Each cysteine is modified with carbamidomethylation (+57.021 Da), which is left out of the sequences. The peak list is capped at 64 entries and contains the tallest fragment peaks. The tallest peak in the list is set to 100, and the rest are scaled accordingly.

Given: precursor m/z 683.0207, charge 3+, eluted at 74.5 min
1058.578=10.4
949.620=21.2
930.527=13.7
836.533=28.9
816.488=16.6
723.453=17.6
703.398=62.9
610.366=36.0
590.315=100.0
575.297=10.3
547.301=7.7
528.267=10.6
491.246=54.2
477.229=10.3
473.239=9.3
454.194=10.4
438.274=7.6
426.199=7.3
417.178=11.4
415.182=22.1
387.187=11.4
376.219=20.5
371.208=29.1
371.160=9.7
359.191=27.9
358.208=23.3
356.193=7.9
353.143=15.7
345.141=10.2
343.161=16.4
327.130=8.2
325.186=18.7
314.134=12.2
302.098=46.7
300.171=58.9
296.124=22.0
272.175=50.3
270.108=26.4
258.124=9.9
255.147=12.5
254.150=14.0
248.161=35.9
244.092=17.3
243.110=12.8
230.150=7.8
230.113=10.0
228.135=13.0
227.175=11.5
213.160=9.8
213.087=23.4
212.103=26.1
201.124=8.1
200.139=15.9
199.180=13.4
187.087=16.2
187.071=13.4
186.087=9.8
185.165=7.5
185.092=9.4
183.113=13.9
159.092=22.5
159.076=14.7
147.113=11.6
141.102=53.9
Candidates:
* IWAFGPDTTGANLIVDQTK	almost certain
Monoisotopic mass: 2046.0422 Da
Mass error: -0.9 ppm
Intensity explained: 70%
Backbone bonds with an ion: 12 of 18
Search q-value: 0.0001
Taxon: Madurella mycetomatis
Precursor neutral mass: 2046.040 Da
Order taken from the database: I1-W2, F4-G5, P6-T9, G10-A11
Peak identities:
y5	590.315
y6	703.398
b2	300.171
y4	491.246
a2	272.175
y2	248.161
b3	371.208
y3-NH3	359.191
int. GPD	270.108
int. QT-H2O	212.103
int. PD	213.087
y3-H2O	358.208
imm W	159.092
int. PDTT	415.182
int. PDT-H2O	296.124
y3	376.219
int. DQ	244.092
y7	816.488
int. VDQ	343.161
int. NL-CO	200.139
int. TG	159.076
y8	930.527
int. LI-CO	199.180
int. NL	228.135
int. GAN	243.110
int. PDT	314.134
y1	147.113
int. LI	227.175
int. FGPD	417.178
y10	1058.578
b5	575.297
int. DQT	345.141
int. QT	230.113
int. WA	258.124
int. IV	213.160
int. AN	186.087
int. PD-CO	185.092
y4-H2O	473.239
int. DQT-H2O	327.130
int. GANL	356.193
y2-H2O	230.150
a5	547.301
int. IV-CO	185.165

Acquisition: Sample origin: Madurella mycetomatis. The sample: strain: MM55; material: mycelia; treatment: iron limitation; time: 7 days; medium: iron-deplete yeast nitrogen base with glucose and glutamine, pH 6.5; extract: SDS lysate, FASP tryptic digest. Protease used: trypsin. Acquisition details: instrument Q Exactive, fragmentation HCD.